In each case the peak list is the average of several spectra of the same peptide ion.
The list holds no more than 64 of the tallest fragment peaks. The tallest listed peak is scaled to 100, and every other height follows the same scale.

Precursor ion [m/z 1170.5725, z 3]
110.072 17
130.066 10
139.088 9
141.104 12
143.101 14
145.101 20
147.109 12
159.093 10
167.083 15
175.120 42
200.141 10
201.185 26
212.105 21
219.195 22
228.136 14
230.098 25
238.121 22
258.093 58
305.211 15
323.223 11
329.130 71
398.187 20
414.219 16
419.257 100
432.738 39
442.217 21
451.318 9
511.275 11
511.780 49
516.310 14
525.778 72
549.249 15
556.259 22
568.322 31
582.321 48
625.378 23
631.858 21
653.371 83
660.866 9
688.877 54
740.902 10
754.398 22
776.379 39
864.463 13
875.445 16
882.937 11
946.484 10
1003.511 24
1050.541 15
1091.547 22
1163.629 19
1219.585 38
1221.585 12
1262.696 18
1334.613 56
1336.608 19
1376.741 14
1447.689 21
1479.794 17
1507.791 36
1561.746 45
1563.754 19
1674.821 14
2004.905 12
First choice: [iTRAQ8plex]-NPHPNWIVGGMPC[Carbamidomethyl]AINIDESGAVGAVNMER
Confidence: 99%
Competing matches: n/a
Elemental formula: C143[13C]7H237N44[15N]O46S3 | Theoretical neutral mass: 3508.6957 Da | Matched intensity: 79% | Protein match: Hydrogenase-1 large chain (hyaB, P0ACD8) | Organism: Escherichia coli | Order not shown by the fragments: P4-N5, P12-C13, E19-S20, G24-V26, N27-E29
What each peak is: imm. H (110.072); imm. W (159.093); y1 (175.120); internal-IN-CO (200.141); internal-PN (212.105); internal-IN (228.136); internal-PC[Carbamidomethyl]-CO (230.098); internal-PC[Carbamidomethyl] (258.093); intact tag (305.211); internal-PC[Carbamidomethyl]A (329.130); internal-PNW (398.187); internal-NWI (414.219); b1 (419.257); b5^2 (432.738); internal-PC[Carbamidomethyl]AI (442.217); internal-PNWI (511.275); b2 (516.310); b6^2 (525.778); y4 (549.249); internal-PC[Carbamidomethyl]AIN (556.259); b7^2 (582.321); a3 (625.378); b8^2 (631.858); b3 (653.371); b10^2 (688.877); b11^2 (754.398); y7 (776.379); b5 (864.463); y8 (875.445); b13^2 (882.937); y9 (946.484); y10 (1003.511); b6 (1050.541); b7 (1163.629); y12 (1219.585); y24-H2O^2 (1221.585); b8 (1262.696); y13 (1334.613); b10 (1376.741); y14 (1447.689); a11 (1479.794); b11 (1507.791); y15 (1561.746); y16 (1674.821)

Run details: This one is from Escherichia coli. The fragmentation method was HCD.